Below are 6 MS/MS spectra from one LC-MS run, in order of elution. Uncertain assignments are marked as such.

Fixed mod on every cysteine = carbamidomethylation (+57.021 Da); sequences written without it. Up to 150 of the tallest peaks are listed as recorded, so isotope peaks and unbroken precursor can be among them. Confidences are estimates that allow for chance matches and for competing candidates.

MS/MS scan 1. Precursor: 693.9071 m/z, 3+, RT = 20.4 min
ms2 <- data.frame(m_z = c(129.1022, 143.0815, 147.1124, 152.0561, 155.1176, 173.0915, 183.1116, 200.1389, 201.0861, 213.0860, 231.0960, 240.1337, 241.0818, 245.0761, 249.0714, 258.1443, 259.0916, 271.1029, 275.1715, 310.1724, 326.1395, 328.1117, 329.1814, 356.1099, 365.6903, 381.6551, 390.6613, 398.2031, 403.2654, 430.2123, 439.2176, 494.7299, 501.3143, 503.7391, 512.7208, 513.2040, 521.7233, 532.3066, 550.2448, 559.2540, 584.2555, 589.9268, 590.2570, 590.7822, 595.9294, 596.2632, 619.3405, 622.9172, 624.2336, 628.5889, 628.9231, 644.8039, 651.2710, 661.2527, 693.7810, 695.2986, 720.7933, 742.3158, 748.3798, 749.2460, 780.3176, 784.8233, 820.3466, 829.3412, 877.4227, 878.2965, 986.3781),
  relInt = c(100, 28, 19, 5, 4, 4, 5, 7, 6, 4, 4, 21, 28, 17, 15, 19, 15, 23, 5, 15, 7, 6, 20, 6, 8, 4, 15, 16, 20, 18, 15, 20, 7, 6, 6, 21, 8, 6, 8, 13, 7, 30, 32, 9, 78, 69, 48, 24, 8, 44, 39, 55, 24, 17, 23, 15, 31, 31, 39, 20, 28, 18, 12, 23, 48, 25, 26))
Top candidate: KAES(ph)S(ph)S(ph)DEEEESEKQK (prob. 90%)
Peak annotations: 129.1022: y1-H2O, 147.1124: y1, 183.1116: b2-NH3, 200.1389: b2, 258.1443: y2-NH3, 275.1715: y2, 310.1724: y5++, 329.1814: b3, 365.6903: y6-H2O++, 398.2031: b4-H3PO4, 403.2654: y3, 430.2123: y7-H2O++, 439.2176: y7++, 494.7299: y8-H2O++, 503.7391: y8++, 532.3066: y4, 559.2540: y9-H2O++, 619.3405: y5, 661.2527: precursor-H3PO4+++, 748.3798: y6, 877.4227: y7

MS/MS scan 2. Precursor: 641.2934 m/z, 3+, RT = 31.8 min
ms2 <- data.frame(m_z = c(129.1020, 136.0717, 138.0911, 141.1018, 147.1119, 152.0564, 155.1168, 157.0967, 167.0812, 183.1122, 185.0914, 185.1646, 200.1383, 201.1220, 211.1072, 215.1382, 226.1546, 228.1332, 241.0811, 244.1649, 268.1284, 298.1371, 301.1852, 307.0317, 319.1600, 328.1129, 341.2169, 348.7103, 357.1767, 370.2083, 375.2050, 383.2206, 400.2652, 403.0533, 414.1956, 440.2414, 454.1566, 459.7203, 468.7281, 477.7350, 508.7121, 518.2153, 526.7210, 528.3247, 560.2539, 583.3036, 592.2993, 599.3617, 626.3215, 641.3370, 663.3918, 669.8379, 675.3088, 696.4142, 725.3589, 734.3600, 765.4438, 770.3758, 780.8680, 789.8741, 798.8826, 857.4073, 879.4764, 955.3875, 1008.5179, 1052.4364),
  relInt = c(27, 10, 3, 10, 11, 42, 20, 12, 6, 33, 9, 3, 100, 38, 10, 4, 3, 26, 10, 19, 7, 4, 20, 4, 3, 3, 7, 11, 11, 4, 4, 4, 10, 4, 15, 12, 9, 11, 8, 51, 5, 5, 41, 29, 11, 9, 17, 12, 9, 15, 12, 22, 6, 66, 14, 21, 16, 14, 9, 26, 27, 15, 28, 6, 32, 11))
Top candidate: NLEESSGVENS(ph)PAGARPK (prob. 99%)
Peak annotations: 129.1020: y1-H2O, 147.1119: y1, 157.0967: int. GV, 200.1383: a2, 211.1072: b2-NH3, 226.1546: y2-H2O, 228.1332: b2, 244.1649: y2, 348.7103: y7++, 357.1767: b3, 383.2206: y8-H3PO4++, 400.2652: y3, 440.2414: y9-H3PO4++, 528.3247: y5, 599.3617: y6, 626.3215: y13-H3PO4++, 669.8379: y14-H3PO4++, 675.3088: y13++, 696.4142: y7, 734.3600: y15-H3PO4++, 798.8826: y16-H3PO4++, 879.4764: y9-H3PO4, 1008.5179: y10-H3PO4

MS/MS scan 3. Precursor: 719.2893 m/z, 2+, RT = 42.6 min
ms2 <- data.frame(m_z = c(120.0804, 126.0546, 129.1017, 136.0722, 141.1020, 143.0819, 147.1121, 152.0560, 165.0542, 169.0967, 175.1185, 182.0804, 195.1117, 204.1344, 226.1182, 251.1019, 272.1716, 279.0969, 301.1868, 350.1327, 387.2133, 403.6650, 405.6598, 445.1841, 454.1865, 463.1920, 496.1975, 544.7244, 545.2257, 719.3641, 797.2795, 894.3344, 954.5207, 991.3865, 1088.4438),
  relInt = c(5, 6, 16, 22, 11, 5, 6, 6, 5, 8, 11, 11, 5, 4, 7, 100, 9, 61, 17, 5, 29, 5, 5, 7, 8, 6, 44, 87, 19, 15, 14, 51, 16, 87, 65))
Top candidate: DYAPPPRDY(ph)TY (prob. 85%) or DYAPPPRDYTY(ph) (prob. 10%)
The fragments leave the site open.
Peak annotations for the first candidate: 141.1020: int. AP-CO, 169.0967: int. AP, 182.0804: y1, 195.1117: int. PP, 251.1019: a2, 279.0969: b2, 350.1327: b3, 496.1975: y7++, 544.7244: y8++, 545.2257: y8++ iso1, 797.2795: y5, 894.3344: y6, 991.3865: y7, 1088.4438: y8

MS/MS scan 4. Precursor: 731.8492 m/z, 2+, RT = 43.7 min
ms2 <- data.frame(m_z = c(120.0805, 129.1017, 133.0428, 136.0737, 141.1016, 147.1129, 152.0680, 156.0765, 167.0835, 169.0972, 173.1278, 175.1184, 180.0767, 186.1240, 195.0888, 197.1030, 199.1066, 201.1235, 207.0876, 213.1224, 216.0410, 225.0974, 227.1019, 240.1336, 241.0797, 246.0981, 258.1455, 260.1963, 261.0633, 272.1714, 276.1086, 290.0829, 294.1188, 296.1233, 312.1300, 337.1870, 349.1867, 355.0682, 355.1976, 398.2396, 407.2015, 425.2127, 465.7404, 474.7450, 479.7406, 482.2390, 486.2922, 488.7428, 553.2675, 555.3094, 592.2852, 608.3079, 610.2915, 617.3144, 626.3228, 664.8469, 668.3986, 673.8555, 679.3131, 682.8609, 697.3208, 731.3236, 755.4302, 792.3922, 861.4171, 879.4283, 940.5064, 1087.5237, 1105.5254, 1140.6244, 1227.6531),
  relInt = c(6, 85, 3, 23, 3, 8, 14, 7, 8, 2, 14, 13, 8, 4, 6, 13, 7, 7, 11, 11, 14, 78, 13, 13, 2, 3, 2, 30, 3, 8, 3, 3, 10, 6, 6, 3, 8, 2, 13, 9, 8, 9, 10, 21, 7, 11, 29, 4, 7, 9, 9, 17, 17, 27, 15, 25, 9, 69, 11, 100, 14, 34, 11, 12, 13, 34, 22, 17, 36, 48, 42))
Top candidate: HSSLGQSLS(ph)PEKI (prob. 98%)
Peak annotations: 173.1278: int. SL-CO, 197.1030: a2, 199.1066: int. PE-CO, 201.1235: int. SL, 207.0876: b2-H2O, 225.0974: b2, 227.1019: int. PE, 240.1336: int. EK-H2O, 258.1455: int. EK, 260.1963: y2, 294.1188: b3-H2O, 312.1300: b3, 337.1870: int. PEK-H2O, 355.1976: int. PEK, 407.2015: b4-H2O, 425.2127: b4, 482.2390: b5, 486.2922: y4, 488.7428: b10-H3PO4++, 553.2675: b11-H3PO4++, 555.3094: y5-H3PO4, 592.2852: b6-H2O, 610.2915: b6, 617.3144: b12-H3PO4++, 668.3986: y6-H3PO4, 679.3131: b7-H2O, 682.8609: precursor-H3PO4++, 697.3208: b7, 755.4302: y7-H3PO4, 792.3922: b8-H2O, 879.4283: b9-H3PO4, 940.5064: y9-H3PO4, 1105.5254: b11-H3PO4, 1140.6244: y11-H3PO4, 1227.6531: y12-H3PO4

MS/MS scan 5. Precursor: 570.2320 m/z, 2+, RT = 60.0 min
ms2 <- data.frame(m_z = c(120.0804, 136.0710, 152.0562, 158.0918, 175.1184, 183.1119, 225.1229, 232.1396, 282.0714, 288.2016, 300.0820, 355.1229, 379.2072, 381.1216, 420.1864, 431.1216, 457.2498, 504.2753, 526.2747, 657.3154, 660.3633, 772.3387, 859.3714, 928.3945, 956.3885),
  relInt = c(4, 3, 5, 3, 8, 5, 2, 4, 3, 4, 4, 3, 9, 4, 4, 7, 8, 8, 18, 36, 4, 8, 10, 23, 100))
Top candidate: IS(ph)SDMFFGR (prob. 99%)
Peak annotations: 120.0804: imm F, 158.0918: y1-NH3, 175.1184: y1, 183.1119: b2-H3PO4, 232.1396: y2, 379.2072: y3, 526.2747: y4, 657.3154: y5, 772.3387: y6, 859.3714: y7, 928.3945: y8-H3PO4

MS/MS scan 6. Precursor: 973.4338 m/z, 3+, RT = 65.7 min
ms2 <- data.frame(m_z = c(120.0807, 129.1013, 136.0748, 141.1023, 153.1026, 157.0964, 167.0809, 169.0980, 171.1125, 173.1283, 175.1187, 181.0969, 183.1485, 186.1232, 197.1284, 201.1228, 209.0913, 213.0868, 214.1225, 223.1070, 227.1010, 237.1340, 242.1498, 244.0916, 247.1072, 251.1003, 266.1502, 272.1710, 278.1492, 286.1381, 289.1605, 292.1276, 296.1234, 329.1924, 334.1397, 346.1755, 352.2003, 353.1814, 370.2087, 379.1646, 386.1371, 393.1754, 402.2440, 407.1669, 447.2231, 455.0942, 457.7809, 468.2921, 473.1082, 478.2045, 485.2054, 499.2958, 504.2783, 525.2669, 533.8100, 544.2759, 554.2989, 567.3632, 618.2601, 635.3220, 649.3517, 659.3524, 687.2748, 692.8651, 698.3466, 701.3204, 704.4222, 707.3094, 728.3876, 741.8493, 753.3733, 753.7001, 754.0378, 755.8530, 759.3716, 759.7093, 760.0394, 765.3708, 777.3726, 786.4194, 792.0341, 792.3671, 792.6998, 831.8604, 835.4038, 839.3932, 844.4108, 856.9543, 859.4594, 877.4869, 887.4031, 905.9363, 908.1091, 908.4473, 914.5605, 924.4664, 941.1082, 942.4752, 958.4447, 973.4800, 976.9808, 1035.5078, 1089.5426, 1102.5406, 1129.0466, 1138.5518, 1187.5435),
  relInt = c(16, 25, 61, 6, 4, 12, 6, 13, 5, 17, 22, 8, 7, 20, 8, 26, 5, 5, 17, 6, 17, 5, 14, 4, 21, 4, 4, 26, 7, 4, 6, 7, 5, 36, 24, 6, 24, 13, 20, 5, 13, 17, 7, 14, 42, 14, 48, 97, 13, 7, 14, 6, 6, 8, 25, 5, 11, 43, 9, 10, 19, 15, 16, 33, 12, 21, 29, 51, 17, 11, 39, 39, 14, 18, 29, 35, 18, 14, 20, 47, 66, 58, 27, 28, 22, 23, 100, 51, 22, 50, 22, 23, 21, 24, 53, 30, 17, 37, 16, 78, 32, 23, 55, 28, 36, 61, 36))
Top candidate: ISYT(ph)PPES(ph)PVPSYAS(ph)STPLHVPVPR (prob. 35%) or ISYT(ph)PPES(ph)PVPSY(ph)ASSTPLHVPVPR (prob. 30%) or ISYT(ph)PPES(ph)PVPSYASST(ph)PLHVPVPR (prob. 15%) or ISYT(ph)PPES(ph)PVPSYASS(ph)TPLHVPVPR (prob. 10%)
The fragments leave the site open.
Peak annotations for the first candidate: 136.0748: imm Y, 173.1283: a2, 175.1187: y1, 186.1232: y3++, 201.1228: b2, 272.1710: y2, 286.1381: int. STP, 346.1755: b3-H2O, 447.2231: b4-H3PO4, 457.7809: y8++, 468.2921: y4, 499.2958: y9-H2O++, 544.2759: b5-H3PO4, 567.3632: y5, 635.3220: y11++, 687.2748: int. PPES(ph)PV, 704.4222: y6, 835.4038: y15-H2O++, 844.4108: y15++, 914.5605: y8, 942.4752: y17++, 976.9808: y18-H3PO4++, 1138.5518: y21-H3PO4++, 1187.5435: y21++

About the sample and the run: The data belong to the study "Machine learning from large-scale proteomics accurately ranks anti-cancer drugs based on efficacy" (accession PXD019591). Source species: Homo sapiens. Experimental condition: material: cancer cell line. Proteins were cut into peptides with trypsin. The instrument was Q Exactive Plus.